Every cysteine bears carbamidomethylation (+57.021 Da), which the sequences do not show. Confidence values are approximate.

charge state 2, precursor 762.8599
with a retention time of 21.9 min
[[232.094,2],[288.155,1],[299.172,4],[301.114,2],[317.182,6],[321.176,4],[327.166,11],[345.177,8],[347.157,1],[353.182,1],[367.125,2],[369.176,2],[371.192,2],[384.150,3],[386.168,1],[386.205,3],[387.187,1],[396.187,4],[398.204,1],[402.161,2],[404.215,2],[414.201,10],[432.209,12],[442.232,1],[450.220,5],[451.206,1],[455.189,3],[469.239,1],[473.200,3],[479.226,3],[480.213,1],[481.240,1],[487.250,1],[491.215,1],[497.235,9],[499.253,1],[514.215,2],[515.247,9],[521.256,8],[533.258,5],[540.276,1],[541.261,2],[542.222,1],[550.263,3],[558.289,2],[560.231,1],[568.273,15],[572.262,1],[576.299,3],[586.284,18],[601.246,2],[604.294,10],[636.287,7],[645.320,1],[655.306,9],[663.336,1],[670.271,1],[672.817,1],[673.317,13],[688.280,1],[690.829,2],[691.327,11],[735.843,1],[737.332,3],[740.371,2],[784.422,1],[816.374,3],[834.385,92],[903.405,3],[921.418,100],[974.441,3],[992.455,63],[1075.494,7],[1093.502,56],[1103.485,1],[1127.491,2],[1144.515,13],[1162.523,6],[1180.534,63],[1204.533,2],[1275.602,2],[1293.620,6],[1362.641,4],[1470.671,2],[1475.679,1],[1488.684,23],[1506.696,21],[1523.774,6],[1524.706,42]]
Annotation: b3 (232.094), int(SLS) (288.155), a4 (317.182), y3 (321.176), b4-H2O (327.166), b4 (345.177), int(STAS) (347.157), a5 (404.215), b5-H2O (414.201), b5 (432.209), y4 (450.220), int(PTDAE) (514.215), b6-H2O (515.247), y5 (521.256), b6 (533.258), a7 (576.299), b7-H2O (586.284), int(PTDAES) (601.246), b7 (604.294), y6 (636.287), a8 (663.336), b8-H2O (673.317), y14++ (690.829), b8 (691.327), y7 (737.332), y8-H2O (816.374), y8 (834.385), y9-H2O (903.405), y9 (921.418), y10-H2O (974.441), y10 (992.455), b12 (1075.494), y11 (1093.502), y12-H2O (1162.523), y12 (1180.534), b13 (1204.533), y13-H2O (1275.602), y13 (1293.620), y14-H2O (1362.641), precursor (1524.706)
Possible sequences:
- SGSLSTASPTDAESSK	very high, 99%
Mods: none
Molecular formula: C60H101N17O29
Calculated mass: 1523.6951 Da
Share of listed intensity explained: 78%
Cleavages seen: 12 of 15
Protein match: Serine endopeptidase (D1632_07805, A0A3M7LDB4)
Location: 30-45
Protein's organism: Chryseobacterium nematophagum
Measured neutral mass: 1523.705 Da
Termini: one end was not made by the enzyme
Residues whose order the peaks leave open: S1-G2, S14-K16

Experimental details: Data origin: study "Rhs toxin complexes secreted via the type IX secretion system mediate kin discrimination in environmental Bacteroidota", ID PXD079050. Sample species: Chryseobacterium nematophagum. The sample: material: culture supernatant (secreted proteins); time: overnight culture; extract: TCA precipitation. Protein cleavage by trypsin. The data come from timsTOF HT.